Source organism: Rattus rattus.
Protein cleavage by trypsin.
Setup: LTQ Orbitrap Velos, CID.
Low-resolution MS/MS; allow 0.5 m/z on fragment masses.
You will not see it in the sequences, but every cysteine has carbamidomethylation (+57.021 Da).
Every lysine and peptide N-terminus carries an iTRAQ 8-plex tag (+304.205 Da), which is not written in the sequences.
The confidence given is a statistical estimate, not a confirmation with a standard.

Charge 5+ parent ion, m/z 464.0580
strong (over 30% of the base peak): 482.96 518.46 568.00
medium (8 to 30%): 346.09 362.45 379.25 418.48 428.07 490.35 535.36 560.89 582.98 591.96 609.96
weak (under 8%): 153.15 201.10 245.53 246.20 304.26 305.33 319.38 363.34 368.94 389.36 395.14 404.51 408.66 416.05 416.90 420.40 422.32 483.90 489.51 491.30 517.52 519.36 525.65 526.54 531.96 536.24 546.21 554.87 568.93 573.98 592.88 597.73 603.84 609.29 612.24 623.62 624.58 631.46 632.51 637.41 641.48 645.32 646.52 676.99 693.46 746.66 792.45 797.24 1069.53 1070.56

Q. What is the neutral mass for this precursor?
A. M = (m/z − 1.00728) × 5 = 2315.254 Da.

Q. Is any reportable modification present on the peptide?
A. Negative.

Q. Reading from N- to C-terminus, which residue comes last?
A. Arginine, R.

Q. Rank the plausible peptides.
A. GQFSTDELVAEVEKR (very strong, 99%)

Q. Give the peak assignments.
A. y2^2+ at 304.26; b1 at 362.45; b1 isotope at 363.34; y7^3+ at 379.25; y4^2+ at 418.48; y5^2+ at 482.96; b2 at 490.35; b2 isotope at 491.30; y6^2+ at 518.46; b7^2+ at 535.36; y12^3+ at 560.89; y7^2+ at 568.00; b8-18^2+ at 582.98; b8^2+ at 591.96; y13^3+ at 609.96; y8^2+ at 624.58; b3 at 637.41; b9^2+ at 641.48; y10^2+ at 746.66; y11^2+ at 797.24; b7 at 1069.53; b7 isotope at 1070.56

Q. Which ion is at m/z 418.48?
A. For m/z 418.48, the assignment is y4^2+: the last 4 residues (VEKR), charge 2+.

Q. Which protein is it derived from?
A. Clathrin heavy chain 1 (Cltc, P11442, Rattus norvegicus), residues 838 to 852.

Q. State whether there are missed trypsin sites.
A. 1, after K14.

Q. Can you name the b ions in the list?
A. b1, b2, b3, b7, b8 and b9.